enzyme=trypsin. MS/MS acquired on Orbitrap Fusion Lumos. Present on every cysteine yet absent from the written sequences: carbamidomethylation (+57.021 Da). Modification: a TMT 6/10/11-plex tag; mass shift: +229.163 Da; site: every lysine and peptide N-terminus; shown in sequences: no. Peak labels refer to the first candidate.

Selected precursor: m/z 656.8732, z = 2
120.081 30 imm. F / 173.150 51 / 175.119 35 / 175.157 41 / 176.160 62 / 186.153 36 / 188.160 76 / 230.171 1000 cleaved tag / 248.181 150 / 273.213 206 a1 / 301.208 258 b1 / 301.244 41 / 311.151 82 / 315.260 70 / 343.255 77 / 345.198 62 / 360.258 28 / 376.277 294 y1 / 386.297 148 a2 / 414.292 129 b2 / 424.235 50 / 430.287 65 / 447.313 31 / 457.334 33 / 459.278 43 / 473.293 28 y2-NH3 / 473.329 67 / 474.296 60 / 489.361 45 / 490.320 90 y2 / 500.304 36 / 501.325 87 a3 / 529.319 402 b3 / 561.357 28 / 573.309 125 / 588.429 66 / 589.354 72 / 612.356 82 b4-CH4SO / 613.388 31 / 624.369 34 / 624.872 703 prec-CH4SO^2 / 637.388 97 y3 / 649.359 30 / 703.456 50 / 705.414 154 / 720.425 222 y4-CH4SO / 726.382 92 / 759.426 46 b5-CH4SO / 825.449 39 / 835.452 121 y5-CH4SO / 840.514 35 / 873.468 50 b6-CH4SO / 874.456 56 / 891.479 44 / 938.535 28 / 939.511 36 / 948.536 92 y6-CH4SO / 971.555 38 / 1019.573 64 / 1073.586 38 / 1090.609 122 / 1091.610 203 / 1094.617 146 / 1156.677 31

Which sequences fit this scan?
AIDM(ox)FNK - 99%

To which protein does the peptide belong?
Mitochondrial import receptor subunit TOM70 (Tomm70, Q9CZW5), residues 567 to 573 (other genes whose proteins hold it: 1).

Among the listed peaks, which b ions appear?
b1, b2 and b3.

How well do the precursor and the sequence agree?
The computed m/z is 656.8704; the error is therefore +4.3 ppm.